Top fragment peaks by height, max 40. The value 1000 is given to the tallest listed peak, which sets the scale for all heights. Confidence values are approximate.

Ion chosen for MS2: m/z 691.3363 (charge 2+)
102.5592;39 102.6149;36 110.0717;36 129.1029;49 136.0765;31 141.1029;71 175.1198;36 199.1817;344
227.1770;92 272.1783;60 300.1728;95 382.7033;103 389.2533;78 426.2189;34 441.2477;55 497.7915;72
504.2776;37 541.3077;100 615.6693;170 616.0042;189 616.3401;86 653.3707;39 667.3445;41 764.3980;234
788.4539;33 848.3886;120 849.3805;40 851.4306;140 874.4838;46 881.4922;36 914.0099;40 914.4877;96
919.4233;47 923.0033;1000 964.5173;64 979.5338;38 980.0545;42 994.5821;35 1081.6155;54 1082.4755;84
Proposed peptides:
1. LWYAPEGADMTK | 90%
PTMs: none
Elemental formula: C63H92N14O19S
Monoisotopic mass: 1380.6384 Da
Precursor error: +14.2 ppm
Intensity explained: 12%
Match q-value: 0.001
Order not fixed by the main ion series: L1-W2, P5-K12
Assignments: 848.3886 [y8], 300.1728 [b2], 1082.4755 [y10], 272.1783 [a2], 129.1029 [y1-H2O], 919.4233 [y9], 136.0765 [Y immonium]

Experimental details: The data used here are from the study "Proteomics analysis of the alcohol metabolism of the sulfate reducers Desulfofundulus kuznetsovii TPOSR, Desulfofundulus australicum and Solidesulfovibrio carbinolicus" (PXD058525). The sample: material: cells; genotype: wild type; treatment: electron donor: ethanol; dose: 20 mM; medium: sulfate basal medium with cobalt and vitamin B12; time: mid-exponential phase. The proteins underwent trypsin digestion. The mass spectrometer used was Orbitrap Exploris 480, with HCD as the fragmentation method.